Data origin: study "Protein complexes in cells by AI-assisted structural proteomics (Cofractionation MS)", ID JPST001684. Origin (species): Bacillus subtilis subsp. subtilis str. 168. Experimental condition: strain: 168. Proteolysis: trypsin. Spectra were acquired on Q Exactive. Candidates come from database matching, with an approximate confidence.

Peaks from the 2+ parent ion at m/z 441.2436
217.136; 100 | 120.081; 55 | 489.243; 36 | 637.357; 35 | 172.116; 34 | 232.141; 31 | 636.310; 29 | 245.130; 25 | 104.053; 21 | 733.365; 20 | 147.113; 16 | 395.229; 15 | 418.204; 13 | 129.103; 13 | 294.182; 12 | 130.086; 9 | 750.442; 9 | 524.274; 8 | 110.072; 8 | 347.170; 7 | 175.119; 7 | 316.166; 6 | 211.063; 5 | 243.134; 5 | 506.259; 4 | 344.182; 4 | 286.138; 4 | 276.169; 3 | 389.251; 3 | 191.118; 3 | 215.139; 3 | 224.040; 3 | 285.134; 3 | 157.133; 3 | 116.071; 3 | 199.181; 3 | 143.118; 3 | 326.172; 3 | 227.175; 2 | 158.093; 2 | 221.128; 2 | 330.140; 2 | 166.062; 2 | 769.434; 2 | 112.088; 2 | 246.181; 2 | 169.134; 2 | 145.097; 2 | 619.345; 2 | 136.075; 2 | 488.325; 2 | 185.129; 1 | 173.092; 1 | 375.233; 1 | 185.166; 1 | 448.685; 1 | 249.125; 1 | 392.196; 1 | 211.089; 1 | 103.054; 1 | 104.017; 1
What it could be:
- MIIETFK (secure)
Calculated mass: 880.4728 Da
Precursor mass error: -0.2 ppm
Share of listed intensity explained: 58%
Bonds covered: 6 of 6
From protein: Ribulokinase (araB, P94524)
Residues: 425-431
Taxon: Bacillus subtilis
Precursor neutral mass: 880.473 Da
Residues the ladder does not order: none
Explained peaks: imm M (104.053); imm F (120.081); y1-H2O+ (129.103); y1-NH3+ (130.086); y1+ (147.113); II-CO internal (199.181); IE-CO internal (215.139); a2+ (217.136); TF-CO internal (221.128); II internal (227.175); IE internal (243.134); b2+ (245.130); TF internal (249.125); y2+ (294.182); IET-H2O internal (326.172); IET internal (344.182); y3+ (395.229); y4-H2O+ (506.259); y4+ (524.274); y5-H2O+ (619.345); y5+ (637.357); y6+ (750.442)